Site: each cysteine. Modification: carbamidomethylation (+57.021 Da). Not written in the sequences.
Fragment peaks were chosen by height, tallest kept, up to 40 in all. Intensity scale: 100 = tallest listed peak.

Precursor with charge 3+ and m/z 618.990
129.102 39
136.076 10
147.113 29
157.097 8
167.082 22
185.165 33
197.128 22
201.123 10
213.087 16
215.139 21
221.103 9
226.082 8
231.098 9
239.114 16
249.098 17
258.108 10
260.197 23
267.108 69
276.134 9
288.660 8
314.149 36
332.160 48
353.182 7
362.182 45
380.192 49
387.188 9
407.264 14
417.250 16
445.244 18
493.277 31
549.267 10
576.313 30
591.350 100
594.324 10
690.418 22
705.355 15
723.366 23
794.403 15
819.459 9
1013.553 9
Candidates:
1. HEILTEANQEVPSFLK | 99%
Monoisotopic mass: 1853.9523 Da
Explained intensity: 78%
From protein: ATP-dependent RNA helicase DED1 (DED1, P06634)
Location: 515-530
Measured neutral mass: 1853.948 Da
Peptide ends: one end was not made by the enzyme
Annotated peaks: y1 (147.113); y2 (260.197); y3 (407.264); y5 (591.350); y6 (690.418); y7 (819.459); b2 (267.108); b3 (380.192); b4 (493.277); b5 (594.324); b6 (723.366); b7 (794.403); y1-H2O (129.102); b2-H2O (249.098); b5-H2O (576.313); b5-H2O++ (288.660); b6-H2O (705.355); b6-H2O++ (353.182); a2 (239.114); int. VP (197.128); int. TE-H2O (213.087); int. LT (215.139); int. TE (231.098); int. QE (258.108); int. PSF-H2O (314.149); int. PSF (332.160); int. PSFL (445.244)

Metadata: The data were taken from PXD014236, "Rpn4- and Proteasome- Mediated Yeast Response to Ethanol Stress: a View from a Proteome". Organism of origin: Saccharomyces cerevisiae. The sample: medium: YPD. The protein sample was treated with trypsin for digestion. MS instrument: Q Exactive HF.